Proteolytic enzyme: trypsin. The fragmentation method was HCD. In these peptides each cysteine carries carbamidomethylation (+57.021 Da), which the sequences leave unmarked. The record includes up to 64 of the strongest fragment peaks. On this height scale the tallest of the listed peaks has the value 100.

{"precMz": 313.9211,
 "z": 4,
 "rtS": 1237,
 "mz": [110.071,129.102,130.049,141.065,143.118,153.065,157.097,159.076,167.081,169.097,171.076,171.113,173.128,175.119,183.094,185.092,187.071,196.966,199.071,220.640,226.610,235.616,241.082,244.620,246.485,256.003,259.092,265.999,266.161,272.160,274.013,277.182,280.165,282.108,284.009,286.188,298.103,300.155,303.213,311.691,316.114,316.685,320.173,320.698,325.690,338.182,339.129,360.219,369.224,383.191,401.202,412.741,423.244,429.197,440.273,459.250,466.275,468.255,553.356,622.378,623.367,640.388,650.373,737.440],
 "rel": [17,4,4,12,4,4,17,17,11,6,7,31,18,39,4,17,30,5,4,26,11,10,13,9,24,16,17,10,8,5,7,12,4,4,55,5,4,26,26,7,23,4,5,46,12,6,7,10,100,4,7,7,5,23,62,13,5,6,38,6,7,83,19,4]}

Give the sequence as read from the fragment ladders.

With m/z 313.9211 and charge 4+, the precursor has a neutral mass of 1251.655 Da.

The y-ion series, read from the C-terminus, with a start of 19.018 (water plus a proton):
y1 175.119: +156.101 = R
y2 303.213: +128.094 = K
y3 440.273: +137.060 = H
y4 553.356: +113.083 = L/I
y5 640.388: +87.032 = S
y6 737.440: +97.052 = P
Subtracting the last y ion from MH+: 515.22 = a gap, left open

b-ion ladder, read starting at the N-terminus, from a single proton (1.007):
b2 171.113: +170.106 = a gap, perhaps A + V, or G + L/I
b3 300.155: +129.042 = E
b4 429.197: +129.042 = E

Given the precursor mass, the b ion at 429.197 and the y ion at 737.440 break bonds that are 87.03 apart: S

The steps fix [170.106]EESPSLHKR, where a mass stands for residues that they leave open. Mass does not tell L from I, so L stands for either.

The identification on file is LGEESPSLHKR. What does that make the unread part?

The gap of 170.106 is LG, calculated 170.106.
Its calculated mass is 1251.657 Da, and the precursor gives 1251.655.

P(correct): 99%
Peak annotations:
110.07 → imm(H)
143.12 → a2
157.10 → internal SP-CO
159.08 → internal GE-CO
167.08 → internal SP-H2O
171.11 → b2
175.12 → y1
185.09 → internal SP
187.07 → internal GE
220.64 → y3++
241.08 → internal EE-H2O
246.49 → y6+++
259.09 → internal EE
266.16 → internal HK
272.16 → a3
277.18 → y4++
286.19 → y2-NH3
298.10 → internal GEE-H2O
300.16 → b3
303.21 → y2
311.69 → y5-H2O++
316.11 → internal GEE
320.17 → internal SLH-H2O
320.70 → y5++
338.18 → internal SLH
360.22 → y6-H2O++
369.22 → y6++
401.20 → a4
412.74 → y7++
423.24 → y3-NH3
429.20 → b4
440.27 → y3
466.28 → internal SLHK
468.26 → y8-H2O++
553.36 → y4
622.38 → y5-H2O
623.37 → y5-NH3
640.39 → y5
737.44 → y6